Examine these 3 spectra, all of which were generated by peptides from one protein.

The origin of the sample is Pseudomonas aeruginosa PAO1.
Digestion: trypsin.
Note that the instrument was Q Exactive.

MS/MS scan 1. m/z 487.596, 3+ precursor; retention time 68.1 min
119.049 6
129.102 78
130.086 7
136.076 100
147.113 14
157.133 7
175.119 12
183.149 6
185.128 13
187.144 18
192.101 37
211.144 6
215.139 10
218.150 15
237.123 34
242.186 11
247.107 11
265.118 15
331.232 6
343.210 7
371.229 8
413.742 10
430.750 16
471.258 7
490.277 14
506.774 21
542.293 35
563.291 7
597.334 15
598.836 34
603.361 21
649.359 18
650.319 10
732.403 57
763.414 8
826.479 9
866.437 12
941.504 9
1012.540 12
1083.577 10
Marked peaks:
129.102 → y1-18
130.086 → y1-17
136.076 → Y immonium
147.113 → y1
157.133 → internal LA-28
185.128 → internal LA
187.144 → internal TL-28
215.139 → internal TL
218.150 → y2
237.123 → a2
247.107 → b2-18
265.118 → b2
331.232 → y3
413.742 → y7(2+)
471.258 → y8(2+)
506.774 → y9(2+)
542.293 → y10(2+)
597.334 → y5
598.836 → y11(2+)
649.359 → y12(2+)
826.479 → y7
941.504 → y8
1012.540 → y9
1083.577 → y10
Candidate: YTLAADTKHEIAK, very strong

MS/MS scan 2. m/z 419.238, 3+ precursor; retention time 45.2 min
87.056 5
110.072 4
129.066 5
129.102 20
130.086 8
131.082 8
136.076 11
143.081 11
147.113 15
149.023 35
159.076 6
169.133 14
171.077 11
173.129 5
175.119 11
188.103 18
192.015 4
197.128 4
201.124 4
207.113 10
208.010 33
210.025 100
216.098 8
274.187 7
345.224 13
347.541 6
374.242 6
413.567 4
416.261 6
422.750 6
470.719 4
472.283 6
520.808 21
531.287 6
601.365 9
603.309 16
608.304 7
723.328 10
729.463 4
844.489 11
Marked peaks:
87.056 → a1
129.102 → y1-18
130.086 → y1-17
147.113 → y1
188.103 → a2
216.098 → b2
347.541 → y11(3+)
374.242 → y4
413.567 → parent-17(3+)
422.750 → y9(2+)
472.283 → y10(2+)
520.808 → y11(2+)
601.365 → y7
729.463 → y8
844.489 → y9
Candidate: NTPVDKGGIGAVK, very strong

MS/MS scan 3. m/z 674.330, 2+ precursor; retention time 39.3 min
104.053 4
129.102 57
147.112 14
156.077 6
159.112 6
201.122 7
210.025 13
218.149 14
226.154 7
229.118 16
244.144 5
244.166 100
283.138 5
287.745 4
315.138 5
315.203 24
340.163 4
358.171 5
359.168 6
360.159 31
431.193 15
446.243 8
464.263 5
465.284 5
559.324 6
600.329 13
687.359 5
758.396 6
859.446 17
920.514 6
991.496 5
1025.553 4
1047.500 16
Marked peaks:
104.053 → M immonium
129.102 → y1-18
147.112 → y1
201.122 → y2-17
218.149 → y2
283.138 → b3-18
340.163 → b4-18
358.171 → b4
600.329 → y6
687.359 → y7
758.396 → y8
859.446 → y9
1047.500 → y11
Candidate: GDKGMTASPEGVAK, very strong

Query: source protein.
Thioredoxin peroxidase (PA3529, Q9HY81).

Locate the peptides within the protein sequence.
NTPVDKGGIGAVK (88-100), YTLAADTKHEIAK (101-113), GDKGMTASPEGVAK (178-191).

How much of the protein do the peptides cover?
40 of 200 residues covered (20%).